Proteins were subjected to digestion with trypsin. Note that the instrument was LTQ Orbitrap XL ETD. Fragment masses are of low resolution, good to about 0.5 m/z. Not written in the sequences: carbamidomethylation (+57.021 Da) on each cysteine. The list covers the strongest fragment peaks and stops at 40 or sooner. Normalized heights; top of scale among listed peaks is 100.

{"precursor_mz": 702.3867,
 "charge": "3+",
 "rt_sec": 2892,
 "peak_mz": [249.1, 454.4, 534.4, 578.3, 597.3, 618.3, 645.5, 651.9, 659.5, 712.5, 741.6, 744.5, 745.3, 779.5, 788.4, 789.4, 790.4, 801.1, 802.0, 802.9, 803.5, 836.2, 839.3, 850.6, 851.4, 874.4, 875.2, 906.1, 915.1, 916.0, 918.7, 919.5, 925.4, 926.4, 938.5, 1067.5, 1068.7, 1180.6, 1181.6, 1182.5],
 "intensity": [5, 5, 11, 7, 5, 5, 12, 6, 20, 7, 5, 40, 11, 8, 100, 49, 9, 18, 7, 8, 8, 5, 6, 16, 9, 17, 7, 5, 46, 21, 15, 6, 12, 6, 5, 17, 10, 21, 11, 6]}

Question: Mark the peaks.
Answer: 578.3 y4, 788.4 y6 +PL, 925.4 y7 +H, 918.7 y15²⁺, 597.3 b5, 839.3 b7 +NQ, 938.5 b8 +V, 1067.5 b9 +E, 534.4 b9²⁺, 1180.6 b10 +L, 659.5 b11²⁺ +H, 789.4 y6 13C, 926.4 y7 13C, 1068.7 b9 13C, 1181.6 b10 13C

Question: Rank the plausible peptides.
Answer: IRPMVNQVELHPLFQQR [firm, 99%]

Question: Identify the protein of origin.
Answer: 9,11-endoperoxide prostaglandin H2 reductase (Tc00.1047053511287.49, Q4DJ07), residues 156 to 172.

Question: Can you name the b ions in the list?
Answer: b5, b7, b8, b9, b10 and b11.

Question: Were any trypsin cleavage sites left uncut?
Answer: The peptide contains none.